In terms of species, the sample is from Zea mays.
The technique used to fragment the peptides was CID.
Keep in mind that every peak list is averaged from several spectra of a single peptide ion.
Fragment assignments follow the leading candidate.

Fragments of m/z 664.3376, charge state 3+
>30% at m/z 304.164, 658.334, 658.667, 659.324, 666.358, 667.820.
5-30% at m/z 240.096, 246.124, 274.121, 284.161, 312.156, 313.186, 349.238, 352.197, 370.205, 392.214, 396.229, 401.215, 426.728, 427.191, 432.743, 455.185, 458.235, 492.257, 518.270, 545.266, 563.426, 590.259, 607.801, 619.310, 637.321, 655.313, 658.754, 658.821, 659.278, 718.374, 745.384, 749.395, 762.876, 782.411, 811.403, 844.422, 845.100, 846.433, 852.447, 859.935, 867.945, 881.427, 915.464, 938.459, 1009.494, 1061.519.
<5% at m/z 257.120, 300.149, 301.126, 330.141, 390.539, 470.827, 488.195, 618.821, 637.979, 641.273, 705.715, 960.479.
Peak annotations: 304.164 (y2 +ER), 619.310 (y5 +TVD), 718.374 (y6 +V), 881.427 (y7 +Y), 938.459 (y8 +G), 1009.494 (y9 +A), 655.313 (y11++ +HY), 762.876 (y13++ +SK), 811.403 (y14++ +P), 867.945 (y15++ +L), 370.205 (b3 +QQL), 637.321 (b11++), 844.422 (b15++), 240.096 (b2-NH3), 352.197 (b3-H2O), 658.334 (prec-H2O+++), 658.667 (prec-NH3+++), 313.186 (int. PSK)
Rank 1: QQLPSKHYAGYVTVDER (0.99)
Chemical formula: C88H135N25O28; Theoretical neutral mass: 1989.9908 Da; Share of listed intensity explained: 37%; Bond coverage: 10 of 16; Stretches of unproven order: S5-K6, H7-Y8, T13-D15, E16-R17